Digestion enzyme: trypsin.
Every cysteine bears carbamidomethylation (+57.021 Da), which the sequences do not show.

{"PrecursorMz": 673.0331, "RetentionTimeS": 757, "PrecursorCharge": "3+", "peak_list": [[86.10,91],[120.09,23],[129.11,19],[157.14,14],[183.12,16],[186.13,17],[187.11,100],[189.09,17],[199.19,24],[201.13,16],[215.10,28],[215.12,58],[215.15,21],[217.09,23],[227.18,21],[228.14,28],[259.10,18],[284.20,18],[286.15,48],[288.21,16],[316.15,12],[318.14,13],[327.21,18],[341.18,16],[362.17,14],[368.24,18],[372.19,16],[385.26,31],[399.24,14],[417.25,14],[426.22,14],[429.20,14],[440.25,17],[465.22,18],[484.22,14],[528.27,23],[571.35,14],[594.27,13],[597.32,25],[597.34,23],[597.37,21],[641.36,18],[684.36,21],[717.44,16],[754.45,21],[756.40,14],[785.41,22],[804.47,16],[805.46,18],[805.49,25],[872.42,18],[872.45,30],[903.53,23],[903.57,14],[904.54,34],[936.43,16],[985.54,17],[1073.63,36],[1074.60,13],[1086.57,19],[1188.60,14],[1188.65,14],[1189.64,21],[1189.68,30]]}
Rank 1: ILGVEEIITLSTSPM[+15.9949]ELR
ID confidence: 50%
Close rivals: ILGVEEVIMLSTSPMELR (10%)
More than one sequence is compatible with the scan.
Explained peaks under the best match:
417.25,y3
936.43,y8
641.36,b6
785.41,y7-CH4SO